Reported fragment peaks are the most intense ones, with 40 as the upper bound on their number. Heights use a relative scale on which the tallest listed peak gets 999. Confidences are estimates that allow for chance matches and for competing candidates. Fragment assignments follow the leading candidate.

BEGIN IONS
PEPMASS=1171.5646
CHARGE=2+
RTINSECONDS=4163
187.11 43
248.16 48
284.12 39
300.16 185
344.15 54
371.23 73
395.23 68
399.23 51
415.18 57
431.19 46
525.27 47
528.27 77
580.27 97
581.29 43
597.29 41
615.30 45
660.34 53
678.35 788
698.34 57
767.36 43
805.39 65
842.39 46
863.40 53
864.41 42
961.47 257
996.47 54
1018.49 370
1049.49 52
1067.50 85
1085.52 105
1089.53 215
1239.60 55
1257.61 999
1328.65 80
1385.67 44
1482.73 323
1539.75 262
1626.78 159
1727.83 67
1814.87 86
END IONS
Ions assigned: y2 at 248.16 | int. PGE at 284.12 | b3 at 300.16 | int. DVE at 344.15 | y3 at 395.23 | int. ADVE at 415.18 | b5 at 528.27 | y5 at 581.29 | b6-H2O at 597.29 | b6 at 615.30 | y6-H2O at 660.34 | y6 at 678.35 | b7-H2O at 698.34 | y18-NH3++ at 805.39 | b9-H2O at 842.39 | y8 at 864.41 | y9 at 961.47 | b11-H2O at 996.47 | y10 at 1018.49 | b12-H2O at 1067.50 | b12 at 1085.52 | y11 at 1089.53 | y13-H2O at 1239.60 | y13 at 1257.61 | y14 at 1328.65 | y15 at 1385.67 | y16 at 1482.73 | y17 at 1539.75 | y18 at 1626.78 | y19 at 1727.83 | y20 at 1814.87
Likeliest peptide: LADVESTSGPGAPAAGPGEPGEFTK - confident
Mods: none
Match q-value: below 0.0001
Protein match: Chitinase-related protein 1 (BmChiR1, Q9BLI6)

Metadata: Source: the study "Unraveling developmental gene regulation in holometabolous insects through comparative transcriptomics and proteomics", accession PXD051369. The sample was obtained from Bombyx mori. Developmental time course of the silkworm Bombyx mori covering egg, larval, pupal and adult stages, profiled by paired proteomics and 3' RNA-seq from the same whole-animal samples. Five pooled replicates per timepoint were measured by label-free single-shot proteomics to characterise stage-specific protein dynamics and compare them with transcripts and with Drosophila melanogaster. Recorded for this sample: material: whole animal; time: pupa, day 3 post-pupation; stage: pupa. Protease: trypsin. These are HCD spectra acquired on Orbitrap Exploris 480.